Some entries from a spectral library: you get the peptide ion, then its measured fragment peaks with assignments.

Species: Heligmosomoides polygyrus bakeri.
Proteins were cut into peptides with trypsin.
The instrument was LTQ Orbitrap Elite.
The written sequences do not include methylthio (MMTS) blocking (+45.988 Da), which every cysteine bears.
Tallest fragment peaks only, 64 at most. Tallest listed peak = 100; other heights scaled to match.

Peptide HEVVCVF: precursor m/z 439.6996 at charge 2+
104.065 2
110.070 19 (H immonium)
120.080 75 (F immonium)
122.007 12
131.048 2
136.075 2
149.059 3
160.042 6
166.085 100 (y1)
176.072 2
221.081 4
230.128 4
233.130 1
239.114 7 (a2)
249.092 6
258.122 3
263.102 2
265.152 7 (y2)
267.108 45 (b2)
305.062 1
328.186 2 (int. EVV)
338.182 4 (a3)
342.184 3
348.168 9 (b3-H2O)
366.177 33 (b3)
386.138 3
416.110 3
420.225 2
422.213 7
465.245 51 (b4)
474.266 1
477.184 2 (int. EVVC)
485.200 2
487.178 1
515.177 16
519.292 1
534.267 22
538.244 4
586.248 14 (a5)
596.232 3 (b5-H2O)
614.242 75 (b5)
621.335 4
633.336 4
685.316 8 (a6)
713.311 13 (b6)
Chance of being right: 98%

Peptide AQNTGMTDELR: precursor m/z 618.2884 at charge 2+
104.052 3 (M immonium)
110.071 21
120.079 4
129.095 14
136.074 4
143.117 9
147.109 12
156.076 8
163.072 6
166.049 4
171.130 21
173.118 9
175.115 15
183.076 23 (b2-NH3)
185.136 5
200.103 53 (b2)
206.118 27
210.114 4
216.097 9 (int. NT)
226.104 4
240.115 4
244.140 10
251.073 22
258.108 4
263.146 3
266.161 33
269.107 4
274.187 5
284.167 10
286.104 4
288.194 10
295.095 6
297.121 6 (b3-NH3)
300.174 7
308.091 4
311.056 7
314.147 13 (b3)
352.084 7
383.111 5
417.253 7
458.121 13
461.149 29
470.174 19
489.141 41
509.733 11 (y9-H2O^2)
518.223 8
524.224 5
560.269 5
570.210 5
573.257 16
589.257 12
591.763 8
600.300 16
609.280 19 (precursor-H2O^2)
633.320 26 (y5)
764.363 16 (y6)
775.365 5
821.382 52 (y7)
870.407 11
922.429 35 (y8)
939.425 10
957.437 9
1036.473 100 (y9)
1070.530 6
Chance of being right: 99%